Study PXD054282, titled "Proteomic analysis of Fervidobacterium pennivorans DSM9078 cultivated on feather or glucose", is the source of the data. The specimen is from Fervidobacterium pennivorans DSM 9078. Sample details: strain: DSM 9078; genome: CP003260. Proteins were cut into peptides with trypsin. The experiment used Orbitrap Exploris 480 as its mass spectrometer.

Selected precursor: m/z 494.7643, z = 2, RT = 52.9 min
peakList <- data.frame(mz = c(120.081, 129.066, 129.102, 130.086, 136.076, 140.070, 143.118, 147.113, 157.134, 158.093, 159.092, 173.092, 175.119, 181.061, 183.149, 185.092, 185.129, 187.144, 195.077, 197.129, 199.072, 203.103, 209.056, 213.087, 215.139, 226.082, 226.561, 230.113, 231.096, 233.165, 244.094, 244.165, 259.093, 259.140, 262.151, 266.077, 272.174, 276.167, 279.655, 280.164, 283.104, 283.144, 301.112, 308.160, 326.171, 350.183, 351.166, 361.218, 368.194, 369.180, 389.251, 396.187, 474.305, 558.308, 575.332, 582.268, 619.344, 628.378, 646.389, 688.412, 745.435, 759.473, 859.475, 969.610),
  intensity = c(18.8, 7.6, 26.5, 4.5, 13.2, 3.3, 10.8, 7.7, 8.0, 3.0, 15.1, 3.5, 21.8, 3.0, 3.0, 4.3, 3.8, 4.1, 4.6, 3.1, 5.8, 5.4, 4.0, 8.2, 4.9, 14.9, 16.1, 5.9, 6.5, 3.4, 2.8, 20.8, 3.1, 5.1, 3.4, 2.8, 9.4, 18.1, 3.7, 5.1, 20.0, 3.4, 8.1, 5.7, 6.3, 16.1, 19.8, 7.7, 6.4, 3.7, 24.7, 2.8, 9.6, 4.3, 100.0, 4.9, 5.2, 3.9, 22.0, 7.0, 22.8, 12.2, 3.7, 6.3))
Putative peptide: ENGIWITR [firm, 99%]
Chemical formula: C44H69N13O13; Theoretical neutral mass: 987.5138 Da; Precursor error: +0.3 ppm; Backbone bonds with an ion: 7 of 7; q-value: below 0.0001; From protein: Fibronectin type-III domain-containing protein (Ferpe_1845, H9UEF3); Species: Fervidobacterium pennivorans; Specificity: one end was not made by the enzyme; Order not shown by the fragments: none
Peak identities: 575.332 = y4; 389.251 = y3; 745.435 = y6; 175.119 = y1; 283.104 = b3-H2O; 276.167 = y2; 159.092 = immonium W; 226.082 = b2-H2O; 301.112 = b3; 688.412 = y5; 259.140 = y2-NH3; 582.268 = b5-H2O; 215.139 = int(IT); 558.308 = y4-NH3; 187.144 = int(IT-CO); 279.655 = y4-NH3^2; 859.475 = y7; 197.129 = int(IT-H2O); 158.093 = y1-NH3; 244.094 = b2; 396.187 = b4-H2O